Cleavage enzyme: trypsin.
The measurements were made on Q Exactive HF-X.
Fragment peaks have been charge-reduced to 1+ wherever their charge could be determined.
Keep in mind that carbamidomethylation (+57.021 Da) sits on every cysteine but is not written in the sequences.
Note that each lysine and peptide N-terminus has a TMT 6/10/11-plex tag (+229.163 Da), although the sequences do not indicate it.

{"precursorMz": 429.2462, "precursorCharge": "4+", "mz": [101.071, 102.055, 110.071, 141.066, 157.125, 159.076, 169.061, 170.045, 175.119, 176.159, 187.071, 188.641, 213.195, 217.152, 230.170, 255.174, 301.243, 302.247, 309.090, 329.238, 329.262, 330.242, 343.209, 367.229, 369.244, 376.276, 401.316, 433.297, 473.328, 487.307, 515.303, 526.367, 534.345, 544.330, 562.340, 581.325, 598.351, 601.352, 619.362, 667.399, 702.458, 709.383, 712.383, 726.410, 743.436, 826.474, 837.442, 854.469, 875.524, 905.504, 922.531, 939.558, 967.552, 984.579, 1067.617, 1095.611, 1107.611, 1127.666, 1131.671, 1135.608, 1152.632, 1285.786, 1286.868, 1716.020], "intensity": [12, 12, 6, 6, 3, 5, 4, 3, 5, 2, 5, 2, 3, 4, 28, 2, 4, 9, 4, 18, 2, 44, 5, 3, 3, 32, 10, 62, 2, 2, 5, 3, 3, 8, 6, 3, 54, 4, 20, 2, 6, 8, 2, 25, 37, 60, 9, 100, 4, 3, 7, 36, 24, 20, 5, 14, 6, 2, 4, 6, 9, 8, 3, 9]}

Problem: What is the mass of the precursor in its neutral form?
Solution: Taking the proton mass 1.00728 off the m/z and then multiplying by 4 gives 1712.956 Da.

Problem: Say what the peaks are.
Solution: 376.276 y1 +K, 188.641 y1^2, 433.297 y2 +G, 217.152 y2^2, 562.340 y3 +E, 619.362 y4 +G, 598.351 b3 +RPD, 726.410 b4 +Q, 854.469 b5 +Q, 967.552 b6 +L, 1095.611 b7 +Q, 1152.632 b8 +G, 544.330 y3-H2O, 601.352 y4-H2O, 581.325 b3-NH3, 709.383 b4-NH3, 837.442 b5-NH3, 1135.608 b8-NH3, 826.474 a5, 939.558 a6, 1067.617 a7, 159.076 internal GE-CO, 169.061 internal GE-H2O, 187.071 internal GE, 101.071 Imm-Q, 102.055 Imm-E, 230.170 tag ion

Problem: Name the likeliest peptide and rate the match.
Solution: RPDQQLQGEGK, probability 0.99

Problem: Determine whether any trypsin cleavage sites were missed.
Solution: None.